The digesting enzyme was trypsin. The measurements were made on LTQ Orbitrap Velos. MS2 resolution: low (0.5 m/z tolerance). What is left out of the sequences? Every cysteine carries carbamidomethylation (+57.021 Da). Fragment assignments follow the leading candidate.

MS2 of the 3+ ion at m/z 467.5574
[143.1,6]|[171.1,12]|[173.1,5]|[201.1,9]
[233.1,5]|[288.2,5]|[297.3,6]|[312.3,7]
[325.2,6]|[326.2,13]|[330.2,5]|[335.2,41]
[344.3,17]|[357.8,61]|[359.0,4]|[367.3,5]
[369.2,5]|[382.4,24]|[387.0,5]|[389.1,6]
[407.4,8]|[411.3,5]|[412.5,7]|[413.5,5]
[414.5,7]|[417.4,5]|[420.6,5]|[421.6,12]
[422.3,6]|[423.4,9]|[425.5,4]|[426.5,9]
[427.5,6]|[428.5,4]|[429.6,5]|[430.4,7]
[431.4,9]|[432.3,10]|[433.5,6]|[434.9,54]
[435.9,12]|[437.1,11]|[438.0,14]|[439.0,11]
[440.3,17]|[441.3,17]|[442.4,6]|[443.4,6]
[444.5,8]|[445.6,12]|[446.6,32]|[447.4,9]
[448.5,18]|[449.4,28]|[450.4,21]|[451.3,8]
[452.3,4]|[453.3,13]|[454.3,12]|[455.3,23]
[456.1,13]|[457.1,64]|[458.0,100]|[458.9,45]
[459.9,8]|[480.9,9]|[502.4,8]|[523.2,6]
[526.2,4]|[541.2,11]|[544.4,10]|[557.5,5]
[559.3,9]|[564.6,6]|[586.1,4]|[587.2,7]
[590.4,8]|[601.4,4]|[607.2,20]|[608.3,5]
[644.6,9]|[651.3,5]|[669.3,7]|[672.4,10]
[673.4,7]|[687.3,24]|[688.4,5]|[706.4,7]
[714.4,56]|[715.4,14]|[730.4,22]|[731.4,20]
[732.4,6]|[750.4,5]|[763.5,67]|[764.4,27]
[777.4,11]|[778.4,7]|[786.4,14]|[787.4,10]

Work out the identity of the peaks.
288.2 [y2] | 502.4 [y4] | 714.4 [y6] | 357.8 [y6++] | 458.0 [b4] | 559.3 [b5] | 687.3 [b6] | 344.3 [b6++] | 440.3 [b4-H2O] | 541.2 [b5-H2O] | 335.2 [b6-H2O++] | 688.4 [b6 13C] | 715.4 [y6 13C]

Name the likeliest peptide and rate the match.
{"EQEATQPDDVIR": "95%"}